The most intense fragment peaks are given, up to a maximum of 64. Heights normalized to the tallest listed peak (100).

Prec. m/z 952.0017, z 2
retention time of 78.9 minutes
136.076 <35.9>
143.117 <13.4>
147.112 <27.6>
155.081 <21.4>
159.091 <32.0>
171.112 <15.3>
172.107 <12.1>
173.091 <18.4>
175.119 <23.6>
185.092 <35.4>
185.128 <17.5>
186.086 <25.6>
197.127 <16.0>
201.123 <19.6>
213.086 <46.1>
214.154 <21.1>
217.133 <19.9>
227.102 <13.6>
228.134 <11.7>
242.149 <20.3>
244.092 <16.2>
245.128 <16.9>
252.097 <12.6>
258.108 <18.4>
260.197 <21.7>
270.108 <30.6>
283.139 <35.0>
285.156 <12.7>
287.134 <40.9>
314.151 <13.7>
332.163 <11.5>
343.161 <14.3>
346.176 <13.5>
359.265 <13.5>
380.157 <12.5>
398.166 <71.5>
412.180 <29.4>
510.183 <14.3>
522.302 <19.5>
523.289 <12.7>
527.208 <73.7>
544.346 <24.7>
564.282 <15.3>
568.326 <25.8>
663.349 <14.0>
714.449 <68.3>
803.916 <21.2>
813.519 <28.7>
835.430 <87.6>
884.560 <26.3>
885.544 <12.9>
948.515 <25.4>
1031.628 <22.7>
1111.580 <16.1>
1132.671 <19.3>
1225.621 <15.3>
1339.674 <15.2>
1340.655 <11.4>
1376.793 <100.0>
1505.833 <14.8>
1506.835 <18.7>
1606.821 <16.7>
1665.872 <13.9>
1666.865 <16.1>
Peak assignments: 147.112 = y1 +K; 260.197 = y2 +I; 359.265 = y3 +V; 544.346 = y5 +GQ; 714.449 = y7 +GL; 813.519 = y8 +V; 884.560 = y9 +A; 1031.628 = y10 +F; 1132.671 = y11 +T; 1376.793 = y13 +PF; 1505.833 = y14 +E; 213.086 = b2 +DP; 270.108 = b3 +G; 398.166 = b4 +Q; 527.208 = b5 +E; 252.097 = b3-H2O; 380.157 = b4-H2O; 510.183 = b5-NH3; 185.092 = a2; 143.117 = internal AV-CO; 155.081 = internal PG; 171.112 = internal AV; 186.086 = internal GQ; 217.133 = internal PF-CO; 227.102 = internal EP; 228.134 = internal QV; 245.128 = internal PF; 258.108 = internal QE; 283.139 = internal PGQ; 285.156 = internal GQV; 346.176 = internal PFT; 412.180 = internal PGQE; 564.282 = internal PFTFA; 663.349 = internal PFTFAV; 1506.835 = y14 M+1
Top hit: DPGQEPFTFAVGLGQVIK (99%)
Error: +0.1 ppm
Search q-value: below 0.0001
Protein match: peptidylprolyl isomerase (PHATRDRAFT_51271, B7GDL9)
Organism: Phaeodactylum tricornutum
Order taken from the database: D1-P2, P6-F7, G12-L13, G14-Q15

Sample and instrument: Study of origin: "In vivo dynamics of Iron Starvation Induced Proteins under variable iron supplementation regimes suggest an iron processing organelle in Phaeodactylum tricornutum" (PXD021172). The sample was taken from Phaeodactylum tricornutum. Sample conditions: material: cells. The enzyme used for digestion was trypsin. The data come from Q Exactive Plus.